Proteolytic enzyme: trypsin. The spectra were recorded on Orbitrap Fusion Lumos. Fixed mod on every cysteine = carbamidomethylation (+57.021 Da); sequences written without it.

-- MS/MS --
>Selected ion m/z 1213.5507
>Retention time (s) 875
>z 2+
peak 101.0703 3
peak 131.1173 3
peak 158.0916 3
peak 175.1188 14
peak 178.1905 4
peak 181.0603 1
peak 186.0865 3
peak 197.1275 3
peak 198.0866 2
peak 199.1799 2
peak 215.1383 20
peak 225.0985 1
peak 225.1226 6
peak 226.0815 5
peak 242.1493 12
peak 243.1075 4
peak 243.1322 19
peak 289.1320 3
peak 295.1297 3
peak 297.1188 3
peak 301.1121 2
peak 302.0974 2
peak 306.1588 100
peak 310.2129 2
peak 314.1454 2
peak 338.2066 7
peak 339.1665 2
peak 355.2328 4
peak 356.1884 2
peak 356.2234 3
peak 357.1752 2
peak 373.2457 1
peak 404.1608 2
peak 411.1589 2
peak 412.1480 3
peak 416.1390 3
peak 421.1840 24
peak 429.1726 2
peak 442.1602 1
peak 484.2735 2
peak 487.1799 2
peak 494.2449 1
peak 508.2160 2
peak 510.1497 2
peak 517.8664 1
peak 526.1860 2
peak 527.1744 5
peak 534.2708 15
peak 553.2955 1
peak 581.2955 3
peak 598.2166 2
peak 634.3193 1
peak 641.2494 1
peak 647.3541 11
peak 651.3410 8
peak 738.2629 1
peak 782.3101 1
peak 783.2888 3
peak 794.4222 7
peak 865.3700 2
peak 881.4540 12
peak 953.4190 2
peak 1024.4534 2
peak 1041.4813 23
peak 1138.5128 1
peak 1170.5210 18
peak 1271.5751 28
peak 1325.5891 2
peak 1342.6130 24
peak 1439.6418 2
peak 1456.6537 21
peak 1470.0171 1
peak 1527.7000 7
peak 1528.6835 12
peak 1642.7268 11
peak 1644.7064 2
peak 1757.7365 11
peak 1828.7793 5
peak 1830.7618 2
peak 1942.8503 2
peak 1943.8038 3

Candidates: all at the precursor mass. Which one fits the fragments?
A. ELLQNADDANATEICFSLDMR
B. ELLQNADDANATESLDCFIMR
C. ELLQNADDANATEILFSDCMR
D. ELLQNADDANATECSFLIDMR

D
Matched fragment ions of the b and y series: 17 for A, 15 for B, 15 for C and 20 for D.

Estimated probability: 99%
Interpreted peaks: 306.1588 is y2; 1271.5751 is y10; 1342.6130 is y11; 421.1840 is y3; 1041.4813 is y8; 1456.6537 is y12; 215.1383 is a2; 243.1322 is b2; 1170.5210 is y9; 534.2708 is y4; 175.1188 is y1; 881.4540 is y7; 242.1493 is LQ internal; 647.3541 is y5; 1642.7268 is y14; 1757.7365 is y15; 651.3410 is b6-H2O; 338.2066 is b3-H2O; 794.4222 is y6; 1527.7000 is y13; 225.1226 is b2-H2O; 1828.7793 is y16; 243.1075 is QN internal; 355.2328 is LLQ internal; 289.1320 is y2-NH3; 186.0865 is NA internal; 101.0703 is Imm-Q; 581.2955 is b5-NH3; 158.0916 is y1-NH3; 356.2234 is b3; 416.1390 is NADD internal; 314.1454 is QNA internal; 302.0974 is ADD internal; 301.1121 is NAD internal; 429.1726 is QNAD internal; 1439.6418 is y12-NH3; 404.1608 is y3-NH3; 1942.8503 is y17; 1024.4534 is y8-NH3; 953.4190 is b9-NH3; 1325.5891 is y11-NH3; 484.2735 is b4; 1138.5128 is b11-NH3